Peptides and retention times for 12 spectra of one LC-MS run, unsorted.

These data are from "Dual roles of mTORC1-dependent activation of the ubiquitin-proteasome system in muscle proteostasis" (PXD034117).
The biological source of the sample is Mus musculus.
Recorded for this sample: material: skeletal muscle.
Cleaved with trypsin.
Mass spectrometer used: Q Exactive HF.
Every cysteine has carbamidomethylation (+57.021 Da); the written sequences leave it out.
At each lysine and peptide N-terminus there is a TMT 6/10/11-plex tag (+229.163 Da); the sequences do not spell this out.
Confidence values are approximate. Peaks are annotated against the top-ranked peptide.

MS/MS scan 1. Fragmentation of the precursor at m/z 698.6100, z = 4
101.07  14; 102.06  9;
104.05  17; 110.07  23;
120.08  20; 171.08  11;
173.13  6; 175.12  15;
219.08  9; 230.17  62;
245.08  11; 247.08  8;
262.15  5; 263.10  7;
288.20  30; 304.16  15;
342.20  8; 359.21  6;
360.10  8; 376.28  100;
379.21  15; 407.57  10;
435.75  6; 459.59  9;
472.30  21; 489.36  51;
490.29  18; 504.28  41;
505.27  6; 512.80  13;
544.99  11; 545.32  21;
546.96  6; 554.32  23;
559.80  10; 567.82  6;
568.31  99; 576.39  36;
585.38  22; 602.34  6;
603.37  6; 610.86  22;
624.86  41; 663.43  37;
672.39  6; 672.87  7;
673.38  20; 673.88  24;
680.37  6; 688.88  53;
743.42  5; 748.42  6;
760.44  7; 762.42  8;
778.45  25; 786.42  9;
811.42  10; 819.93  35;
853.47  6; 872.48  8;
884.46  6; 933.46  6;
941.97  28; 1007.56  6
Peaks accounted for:
- 376.28: y(1) +K
- 489.36: y(2) +L
- 576.39: y(3) +S
- 663.43: y(4) +S
- 778.45: y(5) +D
- 435.75: b(6) 2+
- 1007.56: b(7) +H
- 504.28: b(7) 2+
- 568.31: b(8) 2+ +Q
- 379.21: b(8) 3+
- 624.86: b(9) 2+ +I
- 688.88: b(10) 2+ +Q
- 459.59: b(10) 3+
- 762.42: b(11) 2+ +F
- 819.93: b(12) 2+ +D
- 546.96: b(12) 3+
- 884.46: b(13) 2+ +E
- 941.97: b(14) 2+ +D
- 760.44: y(5)-H2O
- 853.47: b(6)-NH3
- 559.80: b(8)-NH3 2+
- 680.37: b(10)-NH3 2+
- 811.42: b(12)-NH3 2+
- 933.46: b(14)-NH3 2+
- 219.08: internal DM-CO
- 245.08: internal DE
- 247.08: internal DM
- 263.10: internal FD
- 360.10: internal DED
- 101.07: imm. Q
- 102.06: imm. E
- 104.05: imm. M
- 110.07: imm. H
- 120.08: imm. F
- 230.17: whole tag
Leading candidate: ASTRPQHQIQFDEDMDSSLK
How sure: very high, 99%
Retention time: 42.0 min

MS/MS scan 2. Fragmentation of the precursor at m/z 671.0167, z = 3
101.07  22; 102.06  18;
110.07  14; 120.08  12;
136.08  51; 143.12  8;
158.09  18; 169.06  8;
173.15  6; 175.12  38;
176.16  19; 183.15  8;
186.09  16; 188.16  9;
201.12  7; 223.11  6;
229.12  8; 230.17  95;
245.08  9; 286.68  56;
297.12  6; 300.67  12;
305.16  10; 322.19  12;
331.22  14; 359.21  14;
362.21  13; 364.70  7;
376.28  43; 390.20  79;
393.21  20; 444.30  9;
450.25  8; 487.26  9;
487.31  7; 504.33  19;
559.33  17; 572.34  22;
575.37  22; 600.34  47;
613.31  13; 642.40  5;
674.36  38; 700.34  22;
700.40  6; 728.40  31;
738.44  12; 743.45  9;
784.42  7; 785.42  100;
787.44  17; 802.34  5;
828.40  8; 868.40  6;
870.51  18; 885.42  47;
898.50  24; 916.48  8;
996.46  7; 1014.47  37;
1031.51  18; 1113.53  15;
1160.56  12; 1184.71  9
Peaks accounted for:
- 175.12: y(1) +R
- 322.19: y(2) +F
- 450.25: y(3) +Q
- 613.31: y(4) +Y
- 700.34: y(5) +S
- 828.40: y(6) +Q
- 885.42: y(7) +G
- 1014.47: y(8) +E
- 1113.53: y(9) +V
- 390.20: b(1) +C
- 487.26: b(2) +P
- 600.34: b(3) +I
- 728.40: b(4) +Q
- 785.42: b(5) +G
- 898.50: b(6) +L
- 158.09: y(1)-NH3
- 305.16: y(2)-NH3
- 868.40: y(7)-NH3
- 996.46: y(8)-H2O
- 362.21: a(1)
- 572.34: a(3)
- 700.40: a(4)
- 870.51: a(6)
- 186.09: internal QG
- 201.12: internal VE-CO
- 229.12: internal VE
- 101.07: imm. Q
- 102.06: imm. E
- 120.08: imm. F
- 136.08: imm. Y
- 230.17: whole tag
Leading candidate: CPIQGLVEGQSYQFR
How sure: very high, 99%
Retention time: 63.5 min

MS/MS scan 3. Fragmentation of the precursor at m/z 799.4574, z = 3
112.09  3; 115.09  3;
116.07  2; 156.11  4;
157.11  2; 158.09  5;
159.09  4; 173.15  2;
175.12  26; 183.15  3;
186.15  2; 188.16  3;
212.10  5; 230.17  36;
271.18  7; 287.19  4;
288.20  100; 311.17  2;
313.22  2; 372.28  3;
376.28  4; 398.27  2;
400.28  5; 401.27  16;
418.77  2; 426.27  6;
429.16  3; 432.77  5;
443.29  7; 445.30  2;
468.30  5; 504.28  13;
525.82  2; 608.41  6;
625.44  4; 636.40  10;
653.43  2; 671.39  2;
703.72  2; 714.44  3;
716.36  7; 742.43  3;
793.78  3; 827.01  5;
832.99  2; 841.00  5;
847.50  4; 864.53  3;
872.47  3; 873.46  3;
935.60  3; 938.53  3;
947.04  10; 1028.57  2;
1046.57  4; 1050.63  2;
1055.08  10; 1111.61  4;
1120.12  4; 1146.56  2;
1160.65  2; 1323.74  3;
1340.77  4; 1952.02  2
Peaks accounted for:
- 175.12: y(1) +R
- 288.20: y(2) +L
- 504.28: y(4) +TD
- 716.36: y(6) +PD
- 1160.65: y(8) +SK
- 872.47: y(13) 2+
- 287.19: b(1) +G
- 443.29: b(2) +R
- 653.43: b(4) +PI
- 864.53: b(6) +PN
- 432.77: b(6) 2+
- 1050.63: b(8) +VS
- 525.82: b(8) 2+
- 1323.74: b(10) +WS
- 841.00: b(11) 2+ +K
- 947.04: b(13) 2+ +PD
- 1055.08: b(15) 2+ +TD
- 157.11: y(1)-H2O
- 158.09: y(1)-NH3
- 271.18: y(2)-NH3
- 426.27: b(2)-NH3
- 636.40: b(4)-NH3
- 847.50: b(6)-NH3
- 938.53: b(13)-NH3 2+
- 1046.57: b(15)-NH3 2+
- 625.44: a(4)
- 793.78: precursor-NH3 3+
- 212.10: internal PN
- 311.17: internal PNV
- 429.16: internal PDTD
- 445.30: internal SK
- 112.09: imm. R-NH3
- 159.09: imm. W
- 230.17: whole tag
Leading candidate: GRPIPNVSWSKPDTDLR
How sure: very high, 99%
Retention time: 44.1 min

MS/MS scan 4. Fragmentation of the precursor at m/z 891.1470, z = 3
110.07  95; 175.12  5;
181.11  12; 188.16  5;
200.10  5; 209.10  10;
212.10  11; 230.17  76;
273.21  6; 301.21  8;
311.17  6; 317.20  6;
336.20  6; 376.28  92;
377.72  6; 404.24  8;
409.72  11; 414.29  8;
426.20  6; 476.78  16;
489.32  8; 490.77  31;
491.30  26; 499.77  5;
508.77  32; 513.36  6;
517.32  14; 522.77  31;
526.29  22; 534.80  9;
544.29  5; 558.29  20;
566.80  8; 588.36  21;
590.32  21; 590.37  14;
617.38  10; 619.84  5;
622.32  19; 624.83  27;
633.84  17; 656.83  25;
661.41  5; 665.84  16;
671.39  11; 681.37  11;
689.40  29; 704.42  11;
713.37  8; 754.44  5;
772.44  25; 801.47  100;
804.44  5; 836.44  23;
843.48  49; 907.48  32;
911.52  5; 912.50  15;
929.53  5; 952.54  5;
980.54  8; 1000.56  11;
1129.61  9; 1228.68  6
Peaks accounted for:
- 376.28: y(1) +K
- 491.30: y(2) +D
- 590.37: y(3) +V
- 704.42: y(4) +N
- 801.47: y(5) +P
- 929.53: y(6) +Q
- 1000.56: y(7) +A
- 1129.61: y(8) +E
- 1228.68: y(9) +V
- 317.20: b(1) +S
- 404.24: b(2) +S
- 517.32: b(3) +L
- 588.36: b(4) +A
- 689.40: b(5) +T
- 836.44: b(6) +M[+15.9949]
- 907.48: b(7) +A
- 522.77: b(8) 2+ +H
- 558.29: b(9) 2+ +A
- 622.32: b(10) 2+ +Q
- 665.84: b(11) 2+ +S
- 911.52: y(6)-H2O
- 912.50: y(6)-NH3
- 772.44: b(6)-CH4SO
- 843.48: b(7)-CH4SO
- 980.54: b(8)-CH4SO
- 656.83: b(11)-H2O 2+
- 713.37: b(12)-H2O 2+
- 489.32: a(3)
- 661.41: a(5)
- 181.11: internal AH-CO
- 200.10: internal AQ
- 209.10: internal AH
- 212.10: internal PN
- 311.17: internal PNV
- 426.20: internal EAQP
- 110.07: imm. H
- 230.17: whole tag
Leading candidate: SSLATM[+15.9949]AHAQSLVEAQPNVDK
How sure: very high, 99%
Retention time: 48.4 min

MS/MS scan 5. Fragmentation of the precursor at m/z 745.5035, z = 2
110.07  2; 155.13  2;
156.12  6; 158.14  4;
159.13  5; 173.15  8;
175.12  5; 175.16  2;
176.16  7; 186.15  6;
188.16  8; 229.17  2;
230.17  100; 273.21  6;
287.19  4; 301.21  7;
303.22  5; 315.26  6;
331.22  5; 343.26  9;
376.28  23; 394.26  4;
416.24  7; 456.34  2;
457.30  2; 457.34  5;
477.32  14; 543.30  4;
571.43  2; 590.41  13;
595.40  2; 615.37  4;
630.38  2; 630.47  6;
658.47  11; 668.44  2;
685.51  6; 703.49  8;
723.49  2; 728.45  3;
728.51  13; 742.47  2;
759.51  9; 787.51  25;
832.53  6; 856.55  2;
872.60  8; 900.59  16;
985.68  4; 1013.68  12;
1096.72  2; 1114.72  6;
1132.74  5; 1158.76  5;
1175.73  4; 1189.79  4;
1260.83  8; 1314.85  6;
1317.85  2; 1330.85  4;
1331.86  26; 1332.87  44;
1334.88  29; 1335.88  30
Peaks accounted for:
- 376.28: y(1) +K
- 477.32: y(2) +T
- 590.41: y(3) +L
- 703.49: y(4) +I
- 832.53: y(5) +E
- 1189.79: y(6) +K
- 595.40: y(6) 2+
- 301.21: b(1) +A
- 658.47: b(2) +K
- 787.51: b(3) +E
- 900.59: b(4) +I
- 1013.68: b(5) +L
- 1114.72: b(6) +T
- 1096.72: b(6)-H2O
- 273.21: a(1)
- 630.47: a(2)
- 759.51: a(3)
- 872.60: a(4)
- 985.68: a(5)
- 230.17: whole tag
Leading candidate: AKEILTK
How sure: high, 85%
Close rivals: AKELLTK (very low, 15%)
Retention time: 35.8 min

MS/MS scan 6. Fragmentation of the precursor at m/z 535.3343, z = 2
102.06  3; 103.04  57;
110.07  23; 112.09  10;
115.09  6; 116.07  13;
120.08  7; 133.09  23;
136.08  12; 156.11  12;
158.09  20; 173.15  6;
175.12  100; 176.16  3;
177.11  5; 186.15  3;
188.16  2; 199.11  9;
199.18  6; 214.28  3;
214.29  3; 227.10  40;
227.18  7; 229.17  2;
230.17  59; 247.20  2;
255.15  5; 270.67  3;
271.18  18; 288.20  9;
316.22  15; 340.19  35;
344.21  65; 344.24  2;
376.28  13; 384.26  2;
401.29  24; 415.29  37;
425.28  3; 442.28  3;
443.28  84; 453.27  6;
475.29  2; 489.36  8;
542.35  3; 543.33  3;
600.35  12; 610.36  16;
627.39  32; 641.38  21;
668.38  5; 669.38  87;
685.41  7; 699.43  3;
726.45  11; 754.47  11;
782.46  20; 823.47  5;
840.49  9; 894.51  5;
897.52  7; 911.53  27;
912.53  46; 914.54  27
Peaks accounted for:
- 175.12: y(1) +R
- 288.20: y(2) +L
- 401.29: y(3) +I
- 627.39: y(5) +PE
- 726.45: y(6) +V
- 344.21: b(1) +N
- 443.28: b(2) +V
- 669.38: b(4) +PE
- 782.46: b(5) +I
- 158.09: y(1)-NH3
- 271.18: y(2)-NH3
- 384.26: y(3)-NH3
- 610.36: y(5)-NH3
- 425.28: b(2)-H2O
- 316.22: a(1)
- 415.29: a(2)
- 641.38: a(4)
- 754.47: a(5)
- 199.11: internal PE-CO
- 199.18: internal IL-CO
- 227.10: internal PE
- 227.18: internal IL
- 340.19: internal PEI
- 453.27: internal PEIL
- 102.06: imm. E
- 112.09: imm. R-NH3
- 230.17: whole tag
Leading candidate: NVPEILR
How sure: very high, 99%
Retention time: 47.4 min

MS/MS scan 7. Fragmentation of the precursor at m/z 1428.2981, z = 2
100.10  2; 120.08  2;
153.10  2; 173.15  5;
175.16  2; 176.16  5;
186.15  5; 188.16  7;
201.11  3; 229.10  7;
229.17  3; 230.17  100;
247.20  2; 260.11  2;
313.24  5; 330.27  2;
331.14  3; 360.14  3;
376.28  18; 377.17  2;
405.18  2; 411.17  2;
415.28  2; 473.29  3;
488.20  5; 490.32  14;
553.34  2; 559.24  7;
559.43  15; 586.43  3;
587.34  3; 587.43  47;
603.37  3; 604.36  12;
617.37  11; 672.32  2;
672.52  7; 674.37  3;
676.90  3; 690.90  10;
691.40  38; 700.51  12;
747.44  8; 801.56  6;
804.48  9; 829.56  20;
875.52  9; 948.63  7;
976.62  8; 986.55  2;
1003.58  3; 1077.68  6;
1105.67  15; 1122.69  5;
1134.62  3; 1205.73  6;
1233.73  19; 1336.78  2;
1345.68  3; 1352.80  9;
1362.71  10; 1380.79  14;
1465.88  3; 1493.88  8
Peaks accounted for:
- 376.28: y(1) +K
- 490.32: y(2) +N
- 604.36: y(3) +N
- 691.40: y(4) +S
- 804.48: y(5) +I
- 875.52: y(6) +A
- 1003.58: y(7) +Q
- 1134.62: y(8) +M
- 1362.71: y(10) +PM
- 587.43: b(1) +K
- 700.51: b(2) +I
- 829.56: b(3) +E
- 976.62: b(4) +F
- 1105.67: b(5) +E
- 1233.73: b(6) +Q
- 1380.79: b(7) +F
- 1493.88: b(8) +L
- 473.29: y(2)-NH3
- 587.34: y(3)-NH3
- 674.37: y(4)-NH3
- 986.55: y(7)-NH3
- 1345.68: y(10)-NH3
- 559.43: a(1)
- 672.52: a(2)
- 801.56: a(3)
- 948.63: a(4)
- 1077.68: a(5)
- 1205.73: a(6)
- 1352.80: a(7)
- 1465.88: a(8)
- 201.11: internal PM-CO
- 229.10: internal PM
- 260.11: internal MQ
- 331.14: internal MQA
- 360.14: internal PMM
- 405.18: internal FEQ
- 488.20: internal PMMQ
- 559.24: internal PMMQA
- 672.32: internal PMMQAI
- 120.08: imm. F
- 230.17: whole tag
Leading candidate: KIEFEQFLPMMQAISNNK
How sure: very high, 99%
Retention time: 89.2 min

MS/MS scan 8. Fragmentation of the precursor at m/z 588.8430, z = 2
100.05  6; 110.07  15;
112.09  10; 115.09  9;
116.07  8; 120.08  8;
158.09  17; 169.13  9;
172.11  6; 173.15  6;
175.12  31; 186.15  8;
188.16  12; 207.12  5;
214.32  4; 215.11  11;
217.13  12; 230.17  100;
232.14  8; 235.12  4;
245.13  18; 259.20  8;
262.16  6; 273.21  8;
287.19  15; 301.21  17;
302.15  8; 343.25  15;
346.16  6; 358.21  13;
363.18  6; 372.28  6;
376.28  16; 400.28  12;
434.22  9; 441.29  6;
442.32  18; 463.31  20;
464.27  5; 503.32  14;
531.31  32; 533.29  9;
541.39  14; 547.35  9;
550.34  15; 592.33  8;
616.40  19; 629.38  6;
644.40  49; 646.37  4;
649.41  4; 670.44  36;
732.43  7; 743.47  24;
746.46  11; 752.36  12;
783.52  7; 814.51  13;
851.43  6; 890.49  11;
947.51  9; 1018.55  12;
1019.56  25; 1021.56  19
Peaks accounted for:
- 175.12: y(1) +R
- 232.14: y(2) +G
- 363.18: y(3) +M
- 434.22: y(4) +A
- 533.29: y(5) +V
- 646.37: y(6) +L
- 890.49: y(8) +PF
- 287.19: b(1) +G
- 531.31: b(3) +PF
- 644.40: b(4) +L
- 743.47: b(5) +V
- 814.51: b(6) +A
- 158.09: y(1)-NH3
- 215.11: y(2)-NH3
- 346.16: y(3)-NH3
- 259.20: a(1)
- 503.32: a(3)
- 616.40: a(4)
- 302.15: internal VAM
- 358.21: internal PFL
- 112.09: imm. R-NH3
- 120.08: imm. F
- 230.17: whole tag
Leading candidate: GPFLVAMGR
How sure: very high, 99%
Retention time: 57.3 min

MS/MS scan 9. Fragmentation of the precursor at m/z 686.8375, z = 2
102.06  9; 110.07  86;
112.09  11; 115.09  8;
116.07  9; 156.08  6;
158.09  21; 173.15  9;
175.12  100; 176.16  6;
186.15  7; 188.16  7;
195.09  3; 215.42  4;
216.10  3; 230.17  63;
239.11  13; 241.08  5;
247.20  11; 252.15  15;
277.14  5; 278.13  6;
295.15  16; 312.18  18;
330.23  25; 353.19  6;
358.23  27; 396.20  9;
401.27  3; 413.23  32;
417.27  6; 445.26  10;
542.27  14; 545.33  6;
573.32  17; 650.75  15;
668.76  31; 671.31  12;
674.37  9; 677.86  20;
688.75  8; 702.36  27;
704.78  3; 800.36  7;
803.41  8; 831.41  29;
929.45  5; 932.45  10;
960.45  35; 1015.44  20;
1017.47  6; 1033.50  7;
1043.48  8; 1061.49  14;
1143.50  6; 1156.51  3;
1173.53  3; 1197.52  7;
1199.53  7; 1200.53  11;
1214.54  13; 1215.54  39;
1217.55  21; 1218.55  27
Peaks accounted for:
- 175.12: y(1) +R
- 312.18: y(2) +H
- 413.23: y(3) +T
- 542.27: y(4) +E
- 671.31: y(5) +E
- 800.36: y(6) +E
- 1015.44: y(8) +SQ
- 358.23: b(1) +Q
- 445.26: b(2) +S
- 573.32: b(3) +Q
- 702.36: b(4) +E
- 831.41: b(5) +E
- 960.45: b(6) +E
- 1061.49: b(7) +T
- 158.09: y(1)-NH3
- 295.15: y(2)-NH3
- 396.20: y(3)-NH3
- 1043.48: b(7)-H2O
- 330.23: a(1)
- 417.27: a(2)
- 545.33: a(3)
- 674.37: a(4)
- 803.41: a(5)
- 932.45: a(6)
- 1033.50: a(7)
- 216.10: internal SQ
- 239.11: internal TH
- 102.06: imm. E
- 110.07: imm. H
- 112.09: imm. R-NH3
- 230.17: whole tag
Leading candidate: QSQEEETHR
How sure: very high, 99%
Retention time: 9.7 min

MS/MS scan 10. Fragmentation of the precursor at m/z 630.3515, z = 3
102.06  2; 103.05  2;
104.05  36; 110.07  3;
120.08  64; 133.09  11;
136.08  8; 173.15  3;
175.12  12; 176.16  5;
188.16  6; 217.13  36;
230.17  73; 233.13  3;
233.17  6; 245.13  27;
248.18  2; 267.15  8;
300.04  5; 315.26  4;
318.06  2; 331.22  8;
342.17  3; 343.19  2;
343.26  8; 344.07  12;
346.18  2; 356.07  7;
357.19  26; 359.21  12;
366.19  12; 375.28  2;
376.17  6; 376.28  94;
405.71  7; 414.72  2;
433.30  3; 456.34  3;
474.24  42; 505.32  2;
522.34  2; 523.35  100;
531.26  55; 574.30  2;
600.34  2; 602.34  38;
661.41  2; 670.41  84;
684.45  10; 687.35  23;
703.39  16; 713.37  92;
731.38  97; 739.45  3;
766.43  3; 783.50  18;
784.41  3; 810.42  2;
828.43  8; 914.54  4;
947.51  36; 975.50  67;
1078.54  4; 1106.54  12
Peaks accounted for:
- 376.28: y(1) +K
- 523.35: y(2) +F
- 670.41: y(3) +F
- 783.50: y(4) +I
- 914.54: y(5) +M
- 359.21: b(1) +E
- 474.24: b(2) +D
- 531.26: b(3) +G
- 731.38: b(5) +VT
- 828.43: b(6) +P
- 975.50: b(7) +F
- 1106.54: b(8) +M
- 713.37: b(5)-H2O
- 810.42: b(6)-H2O
- 331.22: a(1)
- 703.39: a(5)
- 947.51: a(7)
- 1078.54: a(8)
- 217.13: internal PF-CO
- 245.13: internal PF
- 346.18: internal TPF
- 376.17: internal PFM
- 102.06: imm. E
- 104.05: imm. M
- 120.08: imm. F
- 230.17: whole tag
Leading candidate: EDGVTPFMIFFK
How sure: very high, 99%
Retention time: 95.9 min

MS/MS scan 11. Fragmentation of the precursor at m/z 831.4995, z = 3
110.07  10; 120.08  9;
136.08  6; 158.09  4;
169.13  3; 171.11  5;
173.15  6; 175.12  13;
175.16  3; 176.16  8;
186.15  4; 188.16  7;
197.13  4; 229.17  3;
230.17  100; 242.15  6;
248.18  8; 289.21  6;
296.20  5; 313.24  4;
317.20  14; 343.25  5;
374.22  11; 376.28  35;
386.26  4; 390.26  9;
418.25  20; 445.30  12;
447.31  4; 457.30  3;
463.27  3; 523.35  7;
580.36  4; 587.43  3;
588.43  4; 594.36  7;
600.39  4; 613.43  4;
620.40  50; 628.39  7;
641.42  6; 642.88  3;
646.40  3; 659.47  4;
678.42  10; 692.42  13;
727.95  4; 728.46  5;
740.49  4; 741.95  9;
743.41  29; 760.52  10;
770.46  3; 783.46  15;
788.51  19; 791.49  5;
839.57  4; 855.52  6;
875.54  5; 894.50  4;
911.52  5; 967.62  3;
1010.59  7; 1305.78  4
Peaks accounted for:
- 376.28: y(1) +K
- 523.35: y(2) +F
- 620.40: y(3) +P
- 783.46: y(4) +Y
- 911.52: y(5) +Q
- 1010.59: y(6) +V
- 1305.78: y(9) +PVV
- 875.54: y(11) 2+ +SK
- 317.20: b(1) +S
- 418.25: b(2) +T
- 628.39: b(4) +PL
- 743.41: b(5) +D
- 594.36: b(7) 2+ +SK
- 642.88: b(8) 2+ +P
- 692.42: b(9) 2+ +V
- 741.95: b(10) 2+ +V
- 791.49: b(11) 2+ +V
- 855.52: b(12) 2+ +Q
- 894.50: y(5)-NH3
- 289.21: a(1)
- 390.26: a(2)
- 600.39: a(4)
- 169.13: internal PV-CO
- 197.13: internal PV
- 296.20: internal PVV
- 445.30: internal SK
- 641.42: internal SKPV
- 770.46: internal PLDSK
- 120.08: imm. F
- 136.08: imm. Y
- 230.17: whole tag
Leading candidate: STPLDSKPVVVQYPFK
How sure: very high, 99%
Retention time: 63.3 min

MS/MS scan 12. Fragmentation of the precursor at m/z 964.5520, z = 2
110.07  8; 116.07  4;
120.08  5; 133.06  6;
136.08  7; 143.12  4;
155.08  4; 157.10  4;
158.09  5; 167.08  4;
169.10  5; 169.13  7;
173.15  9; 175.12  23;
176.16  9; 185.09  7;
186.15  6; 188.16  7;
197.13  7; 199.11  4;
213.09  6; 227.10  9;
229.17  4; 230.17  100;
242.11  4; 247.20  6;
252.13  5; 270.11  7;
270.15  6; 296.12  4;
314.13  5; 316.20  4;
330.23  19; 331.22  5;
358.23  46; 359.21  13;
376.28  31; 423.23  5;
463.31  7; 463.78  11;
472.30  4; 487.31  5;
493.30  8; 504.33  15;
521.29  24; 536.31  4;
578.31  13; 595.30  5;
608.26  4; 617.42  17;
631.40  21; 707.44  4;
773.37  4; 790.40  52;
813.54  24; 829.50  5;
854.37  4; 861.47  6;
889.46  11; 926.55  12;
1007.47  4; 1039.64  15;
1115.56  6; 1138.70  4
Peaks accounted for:
- 376.28: y(1) +K
- 504.33: y(2) +Q
- 617.42: y(3) +L
- 813.54: y(5) +PV
- 1039.64: y(7) +PE
- 1138.70: y(8) +V
- 358.23: b(1) +Q
- 521.29: b(2) +Y
- 578.31: b(3) +G
- 790.40: b(5) +PD
- 889.46: b(6) +V
- 1115.56: b(8) +PE
- 487.31: y(2)-NH3
- 773.37: b(5)-NH3
- 330.23: a(1)
- 493.30: a(2)
- 861.47: a(6)
- 155.08: internal GP
- 169.13: internal VP-CO
- 185.09: internal PD-CO
- 197.13: internal VP
- 199.11: internal PE-CO
- 213.09: internal PD
- 227.10: internal PE
- 270.11: internal GPD
- 423.23: internal VPEP
- 536.31: internal PEPVL
- 136.08: imm. Y
- 230.17: whole tag
Leading candidate: QYGPDVPEPVLQK
How sure: very high, 99%
Retention time: 60.9 min